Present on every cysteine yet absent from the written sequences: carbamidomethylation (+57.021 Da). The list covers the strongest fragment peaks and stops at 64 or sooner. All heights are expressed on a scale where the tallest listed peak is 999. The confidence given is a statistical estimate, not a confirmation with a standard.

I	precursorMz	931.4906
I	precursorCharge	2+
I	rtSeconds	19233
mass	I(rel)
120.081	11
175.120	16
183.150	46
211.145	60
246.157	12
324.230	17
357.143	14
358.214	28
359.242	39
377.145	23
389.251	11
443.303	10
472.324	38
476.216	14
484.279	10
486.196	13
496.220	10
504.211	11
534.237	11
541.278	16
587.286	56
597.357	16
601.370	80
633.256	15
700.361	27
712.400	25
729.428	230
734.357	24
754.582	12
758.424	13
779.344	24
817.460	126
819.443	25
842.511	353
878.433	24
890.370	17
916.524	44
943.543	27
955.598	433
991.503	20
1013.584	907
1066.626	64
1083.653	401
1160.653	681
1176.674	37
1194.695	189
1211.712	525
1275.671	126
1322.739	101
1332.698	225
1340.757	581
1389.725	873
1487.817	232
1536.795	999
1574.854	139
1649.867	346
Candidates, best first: {"ASESFEQQLLQEILAR": 0.99}
Mods: none; Elemental formula: C81H132N22O28; Error: +4.6 ppm; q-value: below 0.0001; Taxon: Toxoplasma gondii
Assigned peaks: 1340.76 y11 | 1211.71 y10 | 955.60 y8 | 1083.65 y9 | 842.51 y7 | 1487.82 y12 | 729.43 y6 | 1194.70 y10-NH3 | 1574.85 y13 | 1322.74 y11-H2O | 601.37 y5 | 1066.63 y9-NH3 | 359.24 y3 | 472.32 y4 | 712.40 y6-NH3 | 597.36 y10-H2O++ | 175.12 y1 | 633.26 b6-H2O | 357.14 b4-H2O | 246.16 y2 | 120.08 immonium F | 504.21 b5-H2O | 484.28 internal-LLQE

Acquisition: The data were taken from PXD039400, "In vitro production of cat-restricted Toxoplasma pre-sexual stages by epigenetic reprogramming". Species listed for the study: Homo sapiens and Toxoplasma gondii RH. Recorded for this sample: strain: RH AP2XII-1 mAID / AP2XI-2 mAID; material: infected human foreskin fibroblast cells; genotype: AP2XII-1 and AP2XI-2 conditional double knockdown (auxin-inducible degron); treatment: indole-3-acetic acid (AP2 depletion); time: 48 h; medium: DMEM with 10% fetal bovine serum. Digestion enzyme: trypsin. The experiment used Q Exactive HF as its mass spectrometer.